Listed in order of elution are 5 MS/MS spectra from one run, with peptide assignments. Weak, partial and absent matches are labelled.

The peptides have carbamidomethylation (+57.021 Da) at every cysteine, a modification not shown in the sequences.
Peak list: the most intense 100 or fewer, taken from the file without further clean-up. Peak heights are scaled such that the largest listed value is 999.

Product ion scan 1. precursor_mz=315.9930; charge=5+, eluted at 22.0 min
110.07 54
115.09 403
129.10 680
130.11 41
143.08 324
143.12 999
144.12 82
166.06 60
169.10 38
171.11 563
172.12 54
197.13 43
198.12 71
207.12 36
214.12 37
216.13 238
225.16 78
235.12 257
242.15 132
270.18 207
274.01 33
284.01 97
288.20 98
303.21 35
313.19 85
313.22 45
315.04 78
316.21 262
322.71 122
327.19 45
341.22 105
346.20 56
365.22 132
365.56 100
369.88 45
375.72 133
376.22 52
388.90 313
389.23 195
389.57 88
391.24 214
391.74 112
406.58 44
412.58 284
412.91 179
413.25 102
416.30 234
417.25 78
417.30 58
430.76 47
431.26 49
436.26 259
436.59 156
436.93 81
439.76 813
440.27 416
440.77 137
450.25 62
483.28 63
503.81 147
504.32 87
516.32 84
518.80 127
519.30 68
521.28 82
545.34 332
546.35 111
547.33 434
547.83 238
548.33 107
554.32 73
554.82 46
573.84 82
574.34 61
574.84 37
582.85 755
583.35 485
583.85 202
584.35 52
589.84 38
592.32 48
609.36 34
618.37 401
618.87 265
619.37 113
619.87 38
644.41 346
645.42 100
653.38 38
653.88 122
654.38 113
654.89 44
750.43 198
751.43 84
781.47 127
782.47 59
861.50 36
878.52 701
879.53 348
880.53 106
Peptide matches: unassigned

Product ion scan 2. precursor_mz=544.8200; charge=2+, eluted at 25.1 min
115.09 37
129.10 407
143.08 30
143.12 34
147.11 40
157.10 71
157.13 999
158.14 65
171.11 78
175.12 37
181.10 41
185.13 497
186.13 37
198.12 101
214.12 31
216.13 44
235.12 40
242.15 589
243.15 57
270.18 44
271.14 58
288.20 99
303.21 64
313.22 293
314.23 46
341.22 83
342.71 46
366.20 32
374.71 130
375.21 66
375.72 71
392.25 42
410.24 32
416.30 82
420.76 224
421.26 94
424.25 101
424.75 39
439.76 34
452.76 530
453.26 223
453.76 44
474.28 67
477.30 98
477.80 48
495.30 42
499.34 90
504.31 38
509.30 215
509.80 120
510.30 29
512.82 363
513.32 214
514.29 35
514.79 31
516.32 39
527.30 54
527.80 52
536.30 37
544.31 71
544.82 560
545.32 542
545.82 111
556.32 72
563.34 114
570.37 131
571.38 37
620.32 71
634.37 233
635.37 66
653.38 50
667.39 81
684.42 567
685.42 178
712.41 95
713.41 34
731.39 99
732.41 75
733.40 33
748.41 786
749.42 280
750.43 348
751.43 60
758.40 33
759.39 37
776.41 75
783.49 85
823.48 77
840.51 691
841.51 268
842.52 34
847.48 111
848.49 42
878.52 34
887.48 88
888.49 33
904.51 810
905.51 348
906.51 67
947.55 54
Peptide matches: {"ALGVNAM[Oxidation]LRK": "90%"}
Theoretical neutral mass: 1087.6172 Da
Explained intensity: 85%
Source protein: Cellular retinoic acid-binding protein 1 (CRABP1, P29762)
What each peak is: y1-H2O at 129.10, LG-CO internal at 143.12, y1 at 147.11, GV internal at 157.10, a2 at 157.13, a2 iso1 at 158.14, LG internal at 171.11, b2 at 185.13, b2 iso1 at 186.13, VN internal at 214.12, b3 at 242.15, b3 iso1 at 243.15, LGV internal at 270.18, GVN internal at 271.14, y2 at 303.21, a4 at 313.22, a4 iso1 at 314.23, b4 at 341.22, y6-CH4SO++ at 342.71, y6-NH3++ at 366.20, y6++ at 374.71, y6++ iso1 at 375.21, y7-CH4SO++ at 392.25, y3 at 416.30, y8-CH4SO++ at 420.76, y8-CH4SO++ iso1 at 421.26, y7++ at 424.25, y7++ iso1 at 424.75, y8++ at 452.76, y8++ iso1 at 453.26, y8++ iso2 at 453.76, y9-CH4SO++ at 477.30, y9-CH4SO++ iso1 at 477.80, y4-CH4SO at 499.34, y9++ at 509.30, y9++ iso1 at 509.80, y9++ iso2 at 510.30, parent-CH4SO++ at 512.82, parent-CH4SO++ iso1 at 513.32, parent-NH3++ at 536.30, parent++ at 544.82, parent++ iso1 at 545.32, parent++ iso2 at 545.82, y4 at 563.34, y5-CH4SO at 570.37, y5-CH4SO iso1 at 571.38, y5 at 634.37, y5 iso1 at 635.37, y6-CH4SO at 684.42, y6-CH4SO iso1 at 685.42, y6-NH3 at 731.39, y6 at 748.41, y6 iso1 at 749.42, y7-CH4SO at 783.49, y8-CH4SO at 840.51, y8-CH4SO iso1 at 841.51, y8-CH4SO iso2 at 842.52, y7 at 847.48, y7 iso1 at 848.49, b9-CH4SO at 878.52, y8-NH3 at 887.48, y8-NH3 iso1 at 888.49, y8 at 904.51, y8 iso1 at 905.51, y8 iso2 at 906.51

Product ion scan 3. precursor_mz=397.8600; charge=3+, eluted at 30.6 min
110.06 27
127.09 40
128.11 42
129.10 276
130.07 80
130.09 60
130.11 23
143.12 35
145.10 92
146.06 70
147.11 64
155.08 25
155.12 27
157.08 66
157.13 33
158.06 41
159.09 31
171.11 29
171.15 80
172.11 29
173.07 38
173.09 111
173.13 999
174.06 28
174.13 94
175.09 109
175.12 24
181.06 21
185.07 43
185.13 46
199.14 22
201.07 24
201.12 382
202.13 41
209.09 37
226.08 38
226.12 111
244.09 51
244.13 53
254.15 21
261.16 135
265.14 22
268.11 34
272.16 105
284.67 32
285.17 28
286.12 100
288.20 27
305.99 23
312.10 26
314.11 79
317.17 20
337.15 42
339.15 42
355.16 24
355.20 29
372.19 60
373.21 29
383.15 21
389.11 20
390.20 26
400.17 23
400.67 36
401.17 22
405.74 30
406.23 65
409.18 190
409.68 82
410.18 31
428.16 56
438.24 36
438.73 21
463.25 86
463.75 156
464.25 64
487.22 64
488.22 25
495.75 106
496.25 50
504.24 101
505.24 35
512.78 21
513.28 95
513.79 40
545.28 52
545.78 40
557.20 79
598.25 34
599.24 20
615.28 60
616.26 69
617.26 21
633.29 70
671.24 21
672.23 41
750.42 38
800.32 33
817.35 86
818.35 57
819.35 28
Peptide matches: {"SLATWENENK": "99%"}
Theoretical neutral mass: 1190.5568 Da
Explained intensity: 44%
Source protein: Cellular retinoic acid-binding protein 1 (CRABP1, P29762)
What each peak is: y1-H2O at 129.10, y1-NH3 at 130.09, y1-H2O iso1 at 130.11, y1 at 147.11, W immonium at 159.09, a2 at 173.13, a2 iso1 at 174.13, b2 at 201.12, b2 iso1 at 202.13, y2-NH3 at 244.13, b3-H2O at 254.15, y2 at 261.16, b3 at 272.16, b4-H2O at 355.20, y3-H2O at 372.19, b4 at 373.21, y3 at 390.20, y4-NH3 at 487.22, y4-NH3 iso1 at 488.22, y4 at 504.24, y4 iso1 at 505.24, y5-H2O at 615.28, y5-NH3 at 616.26, y5-NH3 iso1 at 617.26, y5 at 633.29

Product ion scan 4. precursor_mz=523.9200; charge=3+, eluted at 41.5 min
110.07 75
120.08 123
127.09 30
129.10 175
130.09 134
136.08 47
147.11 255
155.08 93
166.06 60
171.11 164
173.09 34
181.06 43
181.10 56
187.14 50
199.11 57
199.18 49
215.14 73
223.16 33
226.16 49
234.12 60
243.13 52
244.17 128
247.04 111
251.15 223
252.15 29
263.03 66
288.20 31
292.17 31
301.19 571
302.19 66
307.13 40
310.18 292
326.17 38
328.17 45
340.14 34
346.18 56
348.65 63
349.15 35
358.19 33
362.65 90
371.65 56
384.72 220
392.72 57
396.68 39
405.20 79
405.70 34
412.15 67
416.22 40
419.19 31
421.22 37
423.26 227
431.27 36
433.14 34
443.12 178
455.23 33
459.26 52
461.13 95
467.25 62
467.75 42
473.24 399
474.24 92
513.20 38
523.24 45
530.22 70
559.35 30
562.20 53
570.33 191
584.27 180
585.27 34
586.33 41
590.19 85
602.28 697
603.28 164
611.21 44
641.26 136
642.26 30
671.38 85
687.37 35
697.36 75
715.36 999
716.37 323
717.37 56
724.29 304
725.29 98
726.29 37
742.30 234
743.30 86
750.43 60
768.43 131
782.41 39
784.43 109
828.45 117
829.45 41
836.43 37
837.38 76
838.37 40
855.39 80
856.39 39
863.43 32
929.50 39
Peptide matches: {"IHCTQ[Deamidated]TLLEGDGPK": "85%", "IHCTQTLLEGDGPK as its M+1 isotope": "5%"}
The 1 Da shift has two readings: isotope or deamidation.
Theoretical neutral mass: 1568.7505 Da
Explained intensity: 50%
Source protein: Cellular retinoic acid-binding protein 1 (CRABP1, P29762)
What each peak is (best match): H immonium at 110.07, GP-CO internal at 127.09, y1-H2O at 129.10, y1-NH3 at 130.09, y1 at 147.11, GP internal at 155.08, TL-CO internal at 187.14, TL internal at 215.14, a2 at 223.16, y2-H2O at 226.16, LE internal at 243.13, y2 at 244.17, b2 at 251.15, b2 iso1 at 252.15, y3 at 301.19, y3 iso1 at 302.19, y7++ at 358.19, y4 at 416.22, y5-H2O at 455.23, y5 at 473.24, y5 iso1 at 474.24, y6-H2O at 584.27, y6-H2O iso1 at 585.27, y6 at 602.28, y6 iso1 at 603.28, y7-H2O at 697.36, y7 at 715.36, y7 iso1 at 716.37, y7 iso2 at 717.37, y8 at 828.45, y8 iso1 at 829.45, y9 at 929.50

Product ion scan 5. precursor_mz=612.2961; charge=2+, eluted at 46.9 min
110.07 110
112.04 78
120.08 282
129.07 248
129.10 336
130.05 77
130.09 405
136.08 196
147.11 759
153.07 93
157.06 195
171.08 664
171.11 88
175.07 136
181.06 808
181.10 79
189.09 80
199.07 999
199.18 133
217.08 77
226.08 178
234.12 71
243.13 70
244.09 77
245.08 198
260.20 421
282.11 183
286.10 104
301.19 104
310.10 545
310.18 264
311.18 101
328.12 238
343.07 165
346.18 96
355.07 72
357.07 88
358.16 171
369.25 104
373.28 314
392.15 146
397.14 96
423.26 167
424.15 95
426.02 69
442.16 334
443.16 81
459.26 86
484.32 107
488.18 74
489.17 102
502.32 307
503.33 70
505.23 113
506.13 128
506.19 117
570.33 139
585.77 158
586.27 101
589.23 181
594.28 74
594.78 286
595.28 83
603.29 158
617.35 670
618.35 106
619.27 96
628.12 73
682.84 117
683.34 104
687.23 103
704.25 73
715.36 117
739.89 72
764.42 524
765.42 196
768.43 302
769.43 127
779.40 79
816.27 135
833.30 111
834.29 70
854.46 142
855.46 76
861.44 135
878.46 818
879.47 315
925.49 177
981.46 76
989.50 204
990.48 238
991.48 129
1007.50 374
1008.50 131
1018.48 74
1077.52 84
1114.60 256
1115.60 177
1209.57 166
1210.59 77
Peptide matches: {"[Acetyl]-SSENFDELLK": "99%"}
Theoretical neutral mass: 1222.5717 Da
Explained intensity: 53%
Source protein: Cellular retinoic acid-binding protein 1 (CRABP1, P29762)
What each peak is: F immonium at 120.08, y1-H2O at 129.10, b1 at 130.05, y1-NH3 at 130.09, y1 at 147.11, a2 at 189.09, b2-H2O at 199.07, b2 at 217.08, EN-H2O internal at 226.08, EL internal at 243.13, EN internal at 244.09, DE internal at 245.08, y2 at 260.20, b3-H2O at 328.12, DEL internal at 358.16, y3 at 373.28, FDE internal at 392.15, b4-H2O at 442.16, b4-H2O iso1 at 443.16, y4-H2O at 484.32, y4 at 502.32, y4 iso1 at 503.33, FDEL internal at 505.23, b5-H2O at 589.23, parent-H2O++ at 603.29, y5 at 617.35, y5 iso1 at 618.35, b6-H2O at 704.25, y6 at 764.42, y6 iso1 at 765.42, b7-H2O at 833.30, b7-H2O iso1 at 834.29, y7-NH3 at 861.44, y7 at 878.46, y7 iso1 at 879.47, y8-H2O at 989.50, y8-NH3 at 990.48, y8-NH3 iso1 at 991.48, y8 at 1007.50, y8 iso1 at 1008.50, y9-NH3 at 1077.52

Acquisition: Sample origin: Homo sapiens. Proteins were proteolysed with trypsin. For these spectra the fragmentation method was HCD.